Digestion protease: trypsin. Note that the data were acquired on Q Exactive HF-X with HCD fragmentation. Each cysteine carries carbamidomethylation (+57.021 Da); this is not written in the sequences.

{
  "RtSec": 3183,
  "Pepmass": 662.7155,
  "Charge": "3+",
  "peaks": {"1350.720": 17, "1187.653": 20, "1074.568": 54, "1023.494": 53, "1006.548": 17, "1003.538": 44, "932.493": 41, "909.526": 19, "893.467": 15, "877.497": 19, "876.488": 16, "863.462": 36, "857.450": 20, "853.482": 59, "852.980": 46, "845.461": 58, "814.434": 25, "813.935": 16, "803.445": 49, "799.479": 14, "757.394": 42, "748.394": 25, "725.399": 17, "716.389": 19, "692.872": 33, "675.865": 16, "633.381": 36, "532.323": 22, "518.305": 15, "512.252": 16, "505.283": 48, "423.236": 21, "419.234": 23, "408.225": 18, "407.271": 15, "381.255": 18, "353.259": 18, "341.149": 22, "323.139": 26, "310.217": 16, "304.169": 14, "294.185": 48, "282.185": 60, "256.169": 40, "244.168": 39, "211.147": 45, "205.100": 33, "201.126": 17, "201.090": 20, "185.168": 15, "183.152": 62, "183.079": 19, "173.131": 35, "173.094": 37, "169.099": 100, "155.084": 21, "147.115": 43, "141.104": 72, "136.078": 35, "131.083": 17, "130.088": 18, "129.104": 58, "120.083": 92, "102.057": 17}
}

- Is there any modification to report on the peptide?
  No modifications to list.

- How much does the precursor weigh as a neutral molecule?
  M = (m/z − 1.00728) × 3 = 1985.125 Da.

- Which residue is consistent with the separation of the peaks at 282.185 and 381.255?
  The match is valine (V): gap 99.070, residue mass 99.068.

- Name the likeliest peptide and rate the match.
  APIVGVVYLAASPDKPNFK (prob. 0.99)

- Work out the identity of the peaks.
  147.12: y1, 294.19: y2, 408.23: y3, 505.28: y4, 633.38: y5, 845.46: y7, 423.24: y7++, 932.49: y8, 1003.54: y9, 1074.57: y10, 1187.65: y11, 1350.72: y12, 675.87: y12++, 725.40: y13++, 803.45: y15++, 852.98: y16++, 909.53: y17++, 169.10: b2, 282.19: b3, 381.26: b4, 799.48: b8, 129.10: y1-H2O, 130.09: y1-NH3, 716.39: y13-H2O++, 141.10: a2, 353.26: a4, 183.15: int. PI-CO, 211.15: int. PI, 256.17: int. VGV, 310.22: int. PIV, 419.23: int. GVVY, 120.08: imm(F), 136.08: imm(Y), 853.48: y16++ M+1

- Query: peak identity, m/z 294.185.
  Peak at m/z 294.185, assigned y2: the last 2 residues (FK), charge 1+.

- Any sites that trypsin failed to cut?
  Count: 0.

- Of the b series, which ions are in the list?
  b2, b3, b4 and b8.